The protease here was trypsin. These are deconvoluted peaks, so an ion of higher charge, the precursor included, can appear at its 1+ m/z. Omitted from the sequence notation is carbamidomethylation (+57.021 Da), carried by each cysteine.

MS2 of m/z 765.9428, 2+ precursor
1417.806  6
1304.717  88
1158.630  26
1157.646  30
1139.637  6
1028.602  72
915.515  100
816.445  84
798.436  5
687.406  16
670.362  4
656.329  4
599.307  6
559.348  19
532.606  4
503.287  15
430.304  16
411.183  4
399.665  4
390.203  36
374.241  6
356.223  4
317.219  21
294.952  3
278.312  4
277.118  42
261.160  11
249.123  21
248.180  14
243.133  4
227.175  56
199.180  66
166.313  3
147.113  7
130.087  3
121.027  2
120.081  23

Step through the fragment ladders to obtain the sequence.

The precursor's neutral mass is 1529.871 Da, given m/z 765.9428 and charge 2+.

y ions, from the C-terminus, starting at water plus a proton (19.018):
y1 147.113: +128.095 = K
y3 317.219: +170.106 = a gap consistent with A + V, or G + L/I
y4 430.304: +113.085 = L/I
y5 559.348: +129.044 = E
y6 687.406: +128.058 = Q
y7 816.445: +129.039 = E
y8 915.515: +99.070 = V
y9 1028.602: +113.087 = L/I
y10 1157.646: +129.044 = E
y11 1304.717: +147.071 = F
y12 1417.806: +113.089 = L/I
Between the last y ion and the whole peptide (MH+): 113.07 = L/I

b ions, from the N-terminus, starting at a proton (1.007):
b2 227.175: +226.168 = a gap consistent with L/I + L/I
b3 374.241: +147.066 = F
b4 503.287: +129.046 = E

Combined: LLFELVEQEL[170.106 Da]K. These steps give only the mass of each gap. I and L are not distinguished.

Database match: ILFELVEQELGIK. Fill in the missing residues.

GI weighs 170.106, for the gap of 170.106.
The peptide's calculated mass is 1529.870 Da.

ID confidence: 99%
Peak annotations: 915.515 y8 | 1304.717 y11 | 816.445 y7 | 1028.602 y9 | 199.180 a2 | 227.175 b2 | 277.118 int FE | 390.203 int LFE | 1157.646 y10 | 120.081 imm(F) | 249.123 int FE-CO | 317.219 y3 | 559.348 y5 | 687.406 y6 | 430.304 y4 | 503.287 b4 | 261.160 int LF | 147.113 y1 | 374.241 b3 | 1417.806 y12 | 1139.637 y10-H2O | 798.436 y7-H2O | 243.133 int EL | 130.087 y1-NH3